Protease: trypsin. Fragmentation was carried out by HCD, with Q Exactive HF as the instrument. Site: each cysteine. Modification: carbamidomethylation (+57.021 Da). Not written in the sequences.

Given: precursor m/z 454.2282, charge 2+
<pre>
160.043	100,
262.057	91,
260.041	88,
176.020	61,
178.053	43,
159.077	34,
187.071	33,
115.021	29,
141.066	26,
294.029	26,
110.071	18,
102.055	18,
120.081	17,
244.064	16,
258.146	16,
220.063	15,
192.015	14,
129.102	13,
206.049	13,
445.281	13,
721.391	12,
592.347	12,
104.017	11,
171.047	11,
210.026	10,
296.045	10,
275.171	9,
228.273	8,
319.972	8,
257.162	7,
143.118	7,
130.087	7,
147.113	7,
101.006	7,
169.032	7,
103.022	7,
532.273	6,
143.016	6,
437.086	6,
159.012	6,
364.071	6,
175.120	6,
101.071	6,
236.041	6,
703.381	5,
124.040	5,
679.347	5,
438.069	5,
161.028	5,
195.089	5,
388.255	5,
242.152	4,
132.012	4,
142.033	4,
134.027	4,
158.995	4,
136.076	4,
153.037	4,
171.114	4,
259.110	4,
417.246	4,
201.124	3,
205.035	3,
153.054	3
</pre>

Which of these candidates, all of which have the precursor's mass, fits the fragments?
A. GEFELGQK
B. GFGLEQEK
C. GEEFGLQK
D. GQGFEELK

Final answer: C, GEEFGLQK. b and y ions that find a matching peak: 5 for A, 1 for B, 7 for C and 1 for D.

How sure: fairly confident, 90%
Labelled peaks: 101.071 imm Q | 102.055 imm E | 120.081 imm F | 129.102 y1-H2O | 130.087 y1-NH3 | 147.113 y1 | 159.077 a2 | 187.071 b2 | 257.162 y2-H2O | 258.146 y2-NH3 | 275.171 y2 | 388.255 y3 | 445.281 y4 | 592.347 y5 | 703.381 y6-H2O | 721.391 y6